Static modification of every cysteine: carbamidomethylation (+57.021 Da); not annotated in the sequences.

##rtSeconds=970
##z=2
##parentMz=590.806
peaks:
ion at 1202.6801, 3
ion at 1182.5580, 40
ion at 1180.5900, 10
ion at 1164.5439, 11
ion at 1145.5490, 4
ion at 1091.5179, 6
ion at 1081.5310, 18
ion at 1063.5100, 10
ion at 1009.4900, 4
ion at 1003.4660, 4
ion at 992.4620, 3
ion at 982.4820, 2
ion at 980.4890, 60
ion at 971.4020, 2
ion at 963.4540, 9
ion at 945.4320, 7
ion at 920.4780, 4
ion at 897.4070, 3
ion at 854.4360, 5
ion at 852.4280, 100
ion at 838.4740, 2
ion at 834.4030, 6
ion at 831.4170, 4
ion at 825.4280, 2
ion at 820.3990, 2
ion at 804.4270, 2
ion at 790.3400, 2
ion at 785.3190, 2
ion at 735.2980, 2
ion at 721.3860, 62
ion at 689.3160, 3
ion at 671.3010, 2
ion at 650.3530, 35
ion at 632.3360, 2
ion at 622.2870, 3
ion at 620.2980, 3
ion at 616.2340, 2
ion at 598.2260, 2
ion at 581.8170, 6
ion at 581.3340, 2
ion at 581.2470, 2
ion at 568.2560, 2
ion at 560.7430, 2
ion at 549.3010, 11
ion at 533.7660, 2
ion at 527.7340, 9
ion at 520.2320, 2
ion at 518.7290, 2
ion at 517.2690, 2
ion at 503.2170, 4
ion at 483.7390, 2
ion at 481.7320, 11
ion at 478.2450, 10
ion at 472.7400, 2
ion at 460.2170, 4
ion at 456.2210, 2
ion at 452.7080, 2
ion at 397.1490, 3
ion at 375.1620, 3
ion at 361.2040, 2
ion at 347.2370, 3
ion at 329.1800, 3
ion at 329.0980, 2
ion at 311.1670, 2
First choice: VTQMATAMVTK, probability 0.99
PTMs: none | Calculated mass: 1179.5992 Da | Matched intensity: 62% | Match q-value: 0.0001 | Protein match: AAA+ ATPase domain-containing protein (PDIGIT_LOCUS6185, A0A9W4UD28) | Neutral mass: 1179.597 Da | Order taken from the database: A7-K11
What each peak is:
  311.17 b3-H2O
  329.18 b3
  361.20 y7²⁺
  460.22 b4
  481.73 y9-H2O²⁺
  549.30 y5
  632.34 y6-H2O
  650.35 y6
  721.39 y7
  834.40 y8-H2O
  852.43 y8
  963.45 y9-NH3
  980.49 y9
  1063.51 y10-H2O
  1081.53 y10

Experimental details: Taxonomy: Periconia digitata. Experimental condition: strain: Y3 (CNCM I-4278); material: mycelium. Proteins were digested with trypsin. The instrument used was timsTOF Pro.